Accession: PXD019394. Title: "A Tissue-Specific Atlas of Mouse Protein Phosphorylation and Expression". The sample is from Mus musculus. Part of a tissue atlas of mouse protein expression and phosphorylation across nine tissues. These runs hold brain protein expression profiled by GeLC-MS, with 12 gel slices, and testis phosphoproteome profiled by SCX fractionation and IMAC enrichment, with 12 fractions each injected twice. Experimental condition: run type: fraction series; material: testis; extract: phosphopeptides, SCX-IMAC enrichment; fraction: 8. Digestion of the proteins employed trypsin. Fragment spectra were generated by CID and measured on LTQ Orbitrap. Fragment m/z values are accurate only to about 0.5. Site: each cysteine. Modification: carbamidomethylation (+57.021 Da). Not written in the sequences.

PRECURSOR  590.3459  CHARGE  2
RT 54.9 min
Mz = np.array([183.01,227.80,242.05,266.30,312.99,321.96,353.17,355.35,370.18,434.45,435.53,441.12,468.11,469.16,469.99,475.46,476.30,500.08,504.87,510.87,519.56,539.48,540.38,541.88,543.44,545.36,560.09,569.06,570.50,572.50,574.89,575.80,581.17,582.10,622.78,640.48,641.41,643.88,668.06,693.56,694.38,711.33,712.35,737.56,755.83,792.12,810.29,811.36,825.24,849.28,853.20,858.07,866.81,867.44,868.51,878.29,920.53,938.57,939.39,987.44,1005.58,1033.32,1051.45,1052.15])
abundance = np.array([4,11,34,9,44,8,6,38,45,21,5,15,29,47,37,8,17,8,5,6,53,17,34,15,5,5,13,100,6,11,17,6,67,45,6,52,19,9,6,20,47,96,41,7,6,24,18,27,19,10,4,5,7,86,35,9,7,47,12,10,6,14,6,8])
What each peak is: 355.35 (y3) | 468.11 (y4) | 539.48 (y5) | 640.48 (y6) | 711.33 (y7) | 810.29 (y8) | 867.44 (y9) | 434.45 (y9²⁺) | 938.57 (y10) | 519.56 (y11²⁺) | 242.05 (b2) | 312.99 (b3) | 370.18 (b4) | 469.16 (b5) | 540.38 (b6) | 825.24 (b9) | 1033.32 (b11) | 920.53 (y10-H2O) | 353.17 (b4-NH3) | 441.12 (a5) | 1005.58 (a11) | 694.38 (b8-H2O or y7-NH3) | 581.17 (precursor-H2O²⁺) | 868.51 (y9 iso1) | 939.39 (y10 iso1)
Likeliest peptide: (carb)-VVAGVATALAHK (fairly high)
Mods: carbamylation on the N-terminus; Formula: C52H90N16O15; Theoretical neutral mass: 1178.6772 Da; Precursor error: +0.1 ppm; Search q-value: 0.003; Residues whose order the peaks leave open: A10-H11